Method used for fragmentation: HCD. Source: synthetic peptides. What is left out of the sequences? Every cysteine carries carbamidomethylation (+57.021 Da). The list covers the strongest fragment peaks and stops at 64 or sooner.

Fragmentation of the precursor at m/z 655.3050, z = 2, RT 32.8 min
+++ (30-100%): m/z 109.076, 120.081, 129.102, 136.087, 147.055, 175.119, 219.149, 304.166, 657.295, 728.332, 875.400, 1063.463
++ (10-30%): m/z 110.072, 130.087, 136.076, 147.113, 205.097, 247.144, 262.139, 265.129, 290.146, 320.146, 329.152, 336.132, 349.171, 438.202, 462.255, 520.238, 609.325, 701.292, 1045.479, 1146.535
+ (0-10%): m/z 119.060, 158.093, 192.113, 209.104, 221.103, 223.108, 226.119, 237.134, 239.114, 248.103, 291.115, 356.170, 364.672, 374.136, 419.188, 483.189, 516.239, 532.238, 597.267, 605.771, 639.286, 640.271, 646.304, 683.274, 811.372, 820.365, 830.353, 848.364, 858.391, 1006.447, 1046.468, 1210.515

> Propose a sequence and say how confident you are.
  VFGMFAHTEDR - almost certain, 99%

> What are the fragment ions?
y1 175.119, y2 290.146, y3 419.188, y4 520.238, y5 657.295, y5^2 329.152, y6 728.332, y6^2 364.672, y7 875.400, y7^2 438.202, y8 1006.447, y9 1063.463, y9^2 532.238, y10^2 605.771, b2 247.144, b3 304.166, y1-NH3 158.093, y5-H2O 639.286, y5-NH3 640.271, y5-H2O^2 320.146, a2 219.149, p-H2O^2 646.304, internal-FG 205.097, internal-AH 209.104, internal-HT-H2O 221.103, internal-HT 239.114, internal-FAH 356.170, H immonium 110.072, F immonium 120.081